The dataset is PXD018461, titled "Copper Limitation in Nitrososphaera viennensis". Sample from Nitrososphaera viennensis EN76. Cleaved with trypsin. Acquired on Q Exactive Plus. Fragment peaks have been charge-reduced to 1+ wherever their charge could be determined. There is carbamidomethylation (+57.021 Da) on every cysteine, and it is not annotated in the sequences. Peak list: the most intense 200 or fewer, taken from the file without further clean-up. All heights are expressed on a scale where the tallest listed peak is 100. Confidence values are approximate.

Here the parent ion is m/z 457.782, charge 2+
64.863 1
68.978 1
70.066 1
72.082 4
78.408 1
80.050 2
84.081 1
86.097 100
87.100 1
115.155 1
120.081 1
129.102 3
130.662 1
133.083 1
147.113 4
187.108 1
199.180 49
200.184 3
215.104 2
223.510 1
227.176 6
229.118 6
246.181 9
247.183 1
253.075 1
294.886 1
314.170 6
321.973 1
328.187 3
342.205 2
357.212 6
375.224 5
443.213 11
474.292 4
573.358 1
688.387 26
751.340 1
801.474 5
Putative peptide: LIDVVEVK, 99%
PTMs: none
Calculated mass: 913.5484 Da
Share of listed intensity explained: 96%
Bonds covered: 7 of 7
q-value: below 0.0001
Species: Nitrososphaera viennensis
What each peak is: 86.097 [imm. L/I]; 199.180 [a2]; 688.387 [y6]; 443.213 [DVVE internal]; 246.181 [y2]; 227.176 [b2]; 314.170 [DVV internal]; 229.118 [ID internal]; 357.212 [y3-H2O]; 375.224 [y3]; 801.474 [y7]; 474.292 [y4]; 147.113 [y1]; 72.082 [imm. V]; 328.187 [IDV internal]; 129.102 [y1-H2O]; 200.184 [a2 M+1]; 215.104 [DV internal]; 342.205 [b3]; 573.358 [y5]; 87.100 [imm. L/I M+1]; 187.108 [DV-CO internal]; 84.081 [imm. K-NH3]; 247.183 [y2 M+1]